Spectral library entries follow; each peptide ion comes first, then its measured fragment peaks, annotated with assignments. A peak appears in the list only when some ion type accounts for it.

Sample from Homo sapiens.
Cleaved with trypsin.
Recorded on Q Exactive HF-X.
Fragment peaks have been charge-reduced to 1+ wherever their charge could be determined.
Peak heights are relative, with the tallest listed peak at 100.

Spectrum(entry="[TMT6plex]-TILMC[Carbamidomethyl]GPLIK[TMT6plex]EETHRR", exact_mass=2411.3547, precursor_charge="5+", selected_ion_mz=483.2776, ms2=[(104.0530,25,"immonium M"),(110.0715,16,"immonium H"),(133.0433,18,"immonium C(cam)"),(175.1194,31,"y1"),(230.1709,100,"cleaved tag"),(331.2179,41,"b1"),(416.3080,12,"a2"),(444.3030,73,"b2"),(557.3876,68,"b3"),(1297.7572,14,"y8"),(1507.8950,34,"y10"),(1564.9165,39,"y11"),(1724.9476,41,"y12")])
Estimated confidence: almost certain

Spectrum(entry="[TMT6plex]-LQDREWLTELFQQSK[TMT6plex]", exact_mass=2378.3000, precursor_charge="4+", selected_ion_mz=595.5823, ms2=[(101.0712,12,"immonium Q"),(102.0552,6,"immonium E"),(120.0812,76,"immonium F"),(159.0922,5,"immonium W"),(230.1711,28,"cleaved tag"),(231.0986,2,"int. TE"),(276.1354,4,"int. FQ"),(343.2554,4,"b1"),(376.2770,28,"y1"),(463.3093,39,"y2"),(471.3170,4,"b2"),(573.3581,6,"y3-H2O"),(574.3406,7,"y3-NH3"),(585.8287,5,"b7++"),(586.3370,7,"b3"),(591.3686,20,"y3"),(701.4162,5,"y4-H2O"),(702.4020,12,"y4-NH3"),(719.4276,4,"y4"),(742.4441,2,"b4"),(854.4589,3,"b5-NH3"),(1029.5717,2,"a6"),(1040.5415,2,"b6-NH3"),(1057.5675,8,"b6"),(1243.7031,6,"a8"),(1253.6875,15,"b8-H2O"),(1271.6995,18,"b8"),(1372.7469,41,"a9"),(1382.7321,11,"b9-H2O"),(1400.7423,100,"b9"),(1485.8314,12,"a10"),(1513.8276,23,"b10")])
Estimated confidence: almost certain

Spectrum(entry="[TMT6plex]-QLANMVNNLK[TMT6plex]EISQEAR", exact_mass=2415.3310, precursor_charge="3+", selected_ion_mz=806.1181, ms2=[(101.0712,7,"immonium Q"),(102.0552,6,"immonium E"),(104.0531,5,"immonium M"),(158.0929,5,"y1-NH3"),(175.1195,27,"y1"),(230.1710,100,"cleaved tag"),(246.1569,15,"y2"),(330.2348,8,"a1"),(358.2298,19,"b1"),(471.3147,11,"b2"),(542.3520,6,"b3"),(590.2908,4,"y5"),(656.3954,12,"b4"),(703.3749,4,"y6"),(787.4321,8,"b5"),(1530.8468,5,"y11"),(1713.9784,4,"b11"),(1946.0405,4,"y15"),(2416.3425,49,"prec")])
Estimated confidence: almost certain

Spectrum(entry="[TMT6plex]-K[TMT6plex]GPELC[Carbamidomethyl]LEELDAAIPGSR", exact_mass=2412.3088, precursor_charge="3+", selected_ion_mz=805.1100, ms2=[(102.0552,10,"immonium E"),(133.0434,8,"immonium C(cam)"),(155.0819,8,"int. GP"),(175.1196,30,"y1"),(230.1710,100,"cleaved tag"),(399.1999,30,"y4-NH3"),(416.2264,44,"y4"),(587.4308,9,"b1"),(600.3493,9,"y6"),(644.4517,9,"b2"),(671.3854,42,"y7"),(786.4138,19,"y8"),(842.5519,18,"a4"),(870.5472,53,"b4"),(899.4980,12,"y9"),(955.6372,14,"a5"),(983.6312,20,"b5"),(1028.5394,10,"y10"),(1115.6678,40,"a6"),(1143.6628,54,"b6"),(1157.5835,13,"y11"),(1228.7502,8,"a7"),(1256.7478,20,"b7"),(1385.7910,41,"b8"),(1514.8341,37,"b9"),(1609.9005,24,"b10-H2O"),(1627.9208,8,"b10"),(1742.9446,41,"b11"),(1813.9788,9,"b12")])
Estimated confidence: almost certain